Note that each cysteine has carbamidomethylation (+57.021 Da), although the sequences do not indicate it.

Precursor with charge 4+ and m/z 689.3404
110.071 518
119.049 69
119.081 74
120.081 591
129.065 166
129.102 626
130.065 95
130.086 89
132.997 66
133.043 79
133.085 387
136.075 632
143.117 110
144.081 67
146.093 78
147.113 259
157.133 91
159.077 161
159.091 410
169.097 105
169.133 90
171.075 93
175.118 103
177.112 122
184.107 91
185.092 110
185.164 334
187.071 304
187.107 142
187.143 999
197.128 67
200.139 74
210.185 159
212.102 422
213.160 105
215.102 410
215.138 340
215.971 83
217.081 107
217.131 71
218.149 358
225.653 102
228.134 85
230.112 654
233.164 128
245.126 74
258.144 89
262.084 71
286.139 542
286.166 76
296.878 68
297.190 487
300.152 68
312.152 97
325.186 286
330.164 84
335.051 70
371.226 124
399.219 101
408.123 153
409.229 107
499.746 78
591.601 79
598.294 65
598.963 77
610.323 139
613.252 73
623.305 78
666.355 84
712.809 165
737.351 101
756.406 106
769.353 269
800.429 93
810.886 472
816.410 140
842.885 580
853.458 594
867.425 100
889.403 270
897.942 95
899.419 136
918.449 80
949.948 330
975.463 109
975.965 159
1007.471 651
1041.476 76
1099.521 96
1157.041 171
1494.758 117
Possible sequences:
1) GATIVDALDTLFIM[Oxidation]EMKHEFEEAK, tentative, 50%
2) GATIVDALDTLFIMEM[Oxidation]KHEFEEAK, tentative, 50%
The fragments leave the site open.
From protein: Mannosyl-oligosaccharide 1,2-alpha-mannosidase IA (MAN1A1, P33908); Position in protein: 238-261; Protein's organism: Homo sapiens; Observed mass: 2753.332 Da
Annotated peaks, assuming the first: 110.071 = Imm-H, 120.081 = Imm-F, 129.065 = b2+, 129.102 = y1-H2O+, 130.086 = y1-NH3+, 147.113 = y1+, 200.139 = y2-H2O+, 212.102 = b3-H2O+, 218.149 = y2+, 230.112 = b3+, 286.139 = internal VDA, 300.152 = internal DAL, 312.152 = y5++, 325.186 = b4-H2O+, 330.164 = y3-NH3+, 399.219 = internal IVDA, 408.123 = internal M[Oxidation]EM, 610.323 = b7-H2O+, 623.305 = y5+, 712.809 = y11++, 737.351 = y12-CH4SO++, 769.353 = y12++, 810.886 = y13-CH4SO++, 842.885 = y13++, 867.425 = y14-CH4SO++, 889.403 = y7+, 899.419 = y14++, 949.948 = y15++, 975.463 = y16-CH4SO++, 975.965 = y16-CH4SO++ iso1, 1007.471 = y16++, 1099.521 = y18++, 1157.041 = y19++

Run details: Taxon: Homo sapiens. The study characterises the normal human urinary proteome and endogenous peptidome as a reference for biomarker discovery. Urine from six healthy individuals was separated by ultrafiltration into a protein fraction and an endogenous peptide fraction, which were each fractionated and analysed by LC-MS/MS in duplicate injections. Fragmentation | HCD.